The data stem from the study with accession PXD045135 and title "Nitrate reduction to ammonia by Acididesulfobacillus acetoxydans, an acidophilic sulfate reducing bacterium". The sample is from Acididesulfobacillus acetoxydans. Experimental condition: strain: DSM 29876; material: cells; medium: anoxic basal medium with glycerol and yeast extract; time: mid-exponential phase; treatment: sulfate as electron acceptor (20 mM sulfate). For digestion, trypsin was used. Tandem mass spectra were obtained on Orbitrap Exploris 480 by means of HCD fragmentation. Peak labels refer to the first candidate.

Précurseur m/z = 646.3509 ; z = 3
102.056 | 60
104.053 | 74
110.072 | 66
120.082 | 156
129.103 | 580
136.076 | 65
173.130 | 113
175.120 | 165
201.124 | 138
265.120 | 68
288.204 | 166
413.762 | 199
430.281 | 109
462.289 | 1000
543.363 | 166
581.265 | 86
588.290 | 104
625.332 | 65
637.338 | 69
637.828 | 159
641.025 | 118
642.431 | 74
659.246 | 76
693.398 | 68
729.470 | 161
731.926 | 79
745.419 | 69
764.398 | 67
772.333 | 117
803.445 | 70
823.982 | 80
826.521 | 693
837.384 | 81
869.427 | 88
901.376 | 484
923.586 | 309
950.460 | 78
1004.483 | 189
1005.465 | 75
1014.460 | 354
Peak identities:
| m/z | ion |
|---|---|
| 102.056 | immonium E |
| 104.053 | immonium M |
| 110.072 | immonium H |
| 175.120 | y1 |
| 413.762 | y8²⁺ |
| 430.281 | y4 |
| 462.289 | y9²⁺ |
| 543.363 | y5 |
| 642.431 | y6 |
| 659.246 | b6 |
| 729.470 | y7 |
| 772.333 | b7 |
| 826.521 | y8 |
| 901.376 | b8 |
| 950.460 | b9-CH4SO |
| 1014.460 | b9 |
Rank 1: SASM[Oxidation]HELELPPSVLAIAR
Est. probability: 99%
Molecular formula: C84H141N23O27S; Monoisotopic mass: 1936.0088 Da; Precursor error: +11.4 ppm; Source protein: D-3-phosphoglycerate dehydrogenase (DEACI_0272, A0A8S0XAA9); Precursor neutral mass: 1936.031 Da; Order taken from the database: S1-E6, A15-A17